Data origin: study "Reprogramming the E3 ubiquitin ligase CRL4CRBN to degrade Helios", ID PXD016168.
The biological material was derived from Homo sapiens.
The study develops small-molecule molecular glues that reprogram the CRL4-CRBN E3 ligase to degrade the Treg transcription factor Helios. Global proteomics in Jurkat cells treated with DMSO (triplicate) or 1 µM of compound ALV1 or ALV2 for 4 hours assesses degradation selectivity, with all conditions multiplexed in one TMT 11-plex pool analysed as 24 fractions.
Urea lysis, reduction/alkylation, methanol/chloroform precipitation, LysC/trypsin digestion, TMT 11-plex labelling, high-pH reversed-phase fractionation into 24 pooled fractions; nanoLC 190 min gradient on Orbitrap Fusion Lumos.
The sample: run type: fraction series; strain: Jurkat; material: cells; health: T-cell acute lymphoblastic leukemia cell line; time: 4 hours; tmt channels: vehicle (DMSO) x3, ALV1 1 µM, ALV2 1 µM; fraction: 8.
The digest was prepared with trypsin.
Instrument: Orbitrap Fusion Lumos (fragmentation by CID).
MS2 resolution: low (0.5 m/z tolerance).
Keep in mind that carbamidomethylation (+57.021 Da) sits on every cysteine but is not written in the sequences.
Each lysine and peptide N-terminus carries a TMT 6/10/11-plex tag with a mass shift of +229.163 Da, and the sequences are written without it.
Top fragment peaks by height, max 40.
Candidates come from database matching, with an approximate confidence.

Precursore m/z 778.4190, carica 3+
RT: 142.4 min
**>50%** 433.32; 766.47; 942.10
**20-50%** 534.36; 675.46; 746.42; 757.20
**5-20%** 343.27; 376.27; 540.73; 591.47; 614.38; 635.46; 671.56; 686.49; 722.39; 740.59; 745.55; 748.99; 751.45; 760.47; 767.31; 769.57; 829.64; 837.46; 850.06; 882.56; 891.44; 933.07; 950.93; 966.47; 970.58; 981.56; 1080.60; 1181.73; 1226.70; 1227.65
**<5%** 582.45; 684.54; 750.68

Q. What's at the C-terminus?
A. Lysine, written K.

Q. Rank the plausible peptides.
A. LPDGQLQVTWEDSTTGK
P(correct): 99%

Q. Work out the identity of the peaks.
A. b1 at 343.27, y1 at 376.27, y2 at 433.32, y3 at 534.36, b8^2+ at 540.73, b9-18^2+ at 582.45, b9^2+ at 591.47, y4 at 635.46, b10-18^2+ at 675.46, b10^2+ at 684.54, b11^2+ at 748.99, y6 at 837.46, b13^2+ at 850.06, b14-18^2+ at 891.44, b15-18^2+ at 942.10, b15^2+ at 950.93, y7 at 966.47, b16-18^2+ at 970.58, b7 at 981.56, b8 at 1080.60, b9 at 1181.73

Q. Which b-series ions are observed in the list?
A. b1, b7, b8, b9, b10, b11, b13 and b15.

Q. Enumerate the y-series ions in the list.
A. y1, y2, y3, y4, y6 and y7.

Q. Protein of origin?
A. Thioredoxin reductase 2, mitochondrial (TXNRD2, Q9NNW7), residues 287 to 303.